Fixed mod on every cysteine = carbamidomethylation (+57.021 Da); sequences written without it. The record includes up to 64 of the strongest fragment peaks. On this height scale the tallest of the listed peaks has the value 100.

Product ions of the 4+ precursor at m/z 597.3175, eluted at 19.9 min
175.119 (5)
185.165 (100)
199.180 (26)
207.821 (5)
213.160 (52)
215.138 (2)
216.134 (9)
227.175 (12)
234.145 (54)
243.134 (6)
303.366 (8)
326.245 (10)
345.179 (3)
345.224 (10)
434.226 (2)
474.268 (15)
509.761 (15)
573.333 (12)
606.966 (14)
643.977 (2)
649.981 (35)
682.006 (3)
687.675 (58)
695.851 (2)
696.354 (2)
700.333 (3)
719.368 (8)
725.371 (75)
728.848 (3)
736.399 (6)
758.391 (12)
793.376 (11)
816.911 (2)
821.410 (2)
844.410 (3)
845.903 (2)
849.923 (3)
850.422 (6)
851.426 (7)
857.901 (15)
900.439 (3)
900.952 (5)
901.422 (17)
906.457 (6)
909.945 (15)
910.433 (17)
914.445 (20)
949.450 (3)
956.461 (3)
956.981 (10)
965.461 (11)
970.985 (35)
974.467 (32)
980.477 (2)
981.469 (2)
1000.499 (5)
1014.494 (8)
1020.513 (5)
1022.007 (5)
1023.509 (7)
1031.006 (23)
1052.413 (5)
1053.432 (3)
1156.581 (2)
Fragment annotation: 234.145 y2; 434.226 y4; 509.761 y9++; 695.851 y12++; 816.911 y14++; 909.945 y16++; 606.966 y16+++; 974.467 y17++; 649.981 y17+++; 1031.006 y18++; 687.675 y18+++; 725.371 y19+++; 758.391 y20+++; 213.160 b2; 326.245 b3; 216.134 y2-H2O; 345.179 y3-H2O; 1000.499 y9-H2O; 901.422 y16-NH3++; 965.461 y17-H2O++; 1022.007 y18-H2O++; 185.165 a2; 199.180 internal IL-CO; 215.138 internal LE-CO; 227.175 internal IL; 243.134 internal LE; 696.354 y12++ M+1
Best match: LVILEGELERSEERAEVAESK, probability 99%
Modifications: none
Molecular formula: C101H172N28O38
Theoretical neutral mass: 2385.2387 Da
Error: +0.9 ppm
Intensity explained: 69%
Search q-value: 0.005
Source protein: Tropomyosin beta chain (TPM2, P07951)
Location: 169-189
Species: Homo sapiens
Measured neutral mass: 2385.241 Da
Order taken from the database: G6-E7, L8-E9, R10-E12, E13-V17, A18-E19, S20-K21

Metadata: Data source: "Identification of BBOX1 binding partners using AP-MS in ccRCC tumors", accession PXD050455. The sample comes from Homo sapiens. Recorded for this sample: material: cell-derived xenograft tumor; extract: HA-agarose immunoprecipitate, tryptic digest. Proteins were digested with trypsin. Fragmentation: HCD; instrument: Q Exactive HF.